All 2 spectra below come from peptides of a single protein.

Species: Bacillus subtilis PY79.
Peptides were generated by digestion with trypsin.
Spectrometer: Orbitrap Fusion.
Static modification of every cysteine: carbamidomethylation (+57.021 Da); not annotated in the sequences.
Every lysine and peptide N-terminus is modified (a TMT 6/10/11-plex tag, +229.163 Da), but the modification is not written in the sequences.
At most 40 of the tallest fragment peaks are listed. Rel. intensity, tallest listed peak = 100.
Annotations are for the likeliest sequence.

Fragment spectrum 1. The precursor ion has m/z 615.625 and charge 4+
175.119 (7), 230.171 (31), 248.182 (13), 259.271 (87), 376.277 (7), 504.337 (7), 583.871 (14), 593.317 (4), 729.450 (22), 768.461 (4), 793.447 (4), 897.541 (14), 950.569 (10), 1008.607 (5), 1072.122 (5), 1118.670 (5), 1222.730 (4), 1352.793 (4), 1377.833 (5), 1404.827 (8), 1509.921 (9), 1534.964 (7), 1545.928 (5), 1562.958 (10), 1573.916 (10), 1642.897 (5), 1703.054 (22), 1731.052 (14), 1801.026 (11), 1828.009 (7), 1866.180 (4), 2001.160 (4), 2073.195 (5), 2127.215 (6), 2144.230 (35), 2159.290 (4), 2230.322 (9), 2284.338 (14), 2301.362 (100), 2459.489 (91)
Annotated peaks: 376.277 is y1; 504.337 is y2; 729.450 is y4; 897.541 is y6; 1509.921 is y10; 2159.290 is y13; 593.317 is b3; 950.569 is b4; 1118.670 is b6; 1562.958 is b8; 1731.052 is b10; 1545.928 is b8-NH3; 1534.964 is a8; 1703.054 is a10; 2459.489 is prec; 230.171 is whole tag
Proposed peptide: AYEKPASKPAPQQK 99%

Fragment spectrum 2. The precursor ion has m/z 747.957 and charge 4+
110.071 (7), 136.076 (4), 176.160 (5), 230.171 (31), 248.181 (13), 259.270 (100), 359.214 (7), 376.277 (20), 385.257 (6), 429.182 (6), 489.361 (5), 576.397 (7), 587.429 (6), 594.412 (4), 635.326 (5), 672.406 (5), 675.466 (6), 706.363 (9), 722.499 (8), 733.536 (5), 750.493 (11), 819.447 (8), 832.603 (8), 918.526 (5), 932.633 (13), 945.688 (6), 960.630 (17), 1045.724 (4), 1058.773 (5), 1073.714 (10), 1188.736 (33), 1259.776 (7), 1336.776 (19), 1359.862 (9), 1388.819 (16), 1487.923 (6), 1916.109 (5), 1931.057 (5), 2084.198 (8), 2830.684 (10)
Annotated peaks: 376.277 is y1; 733.536 is y2; 832.603 is y3; 945.688 is y4; 1058.773 is y5; 594.412 is y6++; 1359.862 is y8; 1487.923 is y9; 1916.109 is y13; 587.429 is b1; 750.493 is b2; 960.630 is b4; 1073.714 is b5; 1188.736 is b6; 1259.776 is b7; 1388.819 is b8; 1931.057 is b13; 722.499 is a2; 932.633 is a4; 1045.724 is a5; 136.076 is imm. Y; 230.171 is whole tag
Proposed peptide: KYPLLN(deam)AEIQGDELIVKK 99%

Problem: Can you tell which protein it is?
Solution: Dihydrolipoyllysine-residue succinyltransferase component of 2-oxoglutarate dehydrogenase complex (odhB, P16263).

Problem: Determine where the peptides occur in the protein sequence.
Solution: AYEKPASKPAPQQK (158-171), KYPLLNAEIQGDELIVKK (259-276).

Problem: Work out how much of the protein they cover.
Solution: Of the 417 residues in the protein, the peptides cover 32, or 8%.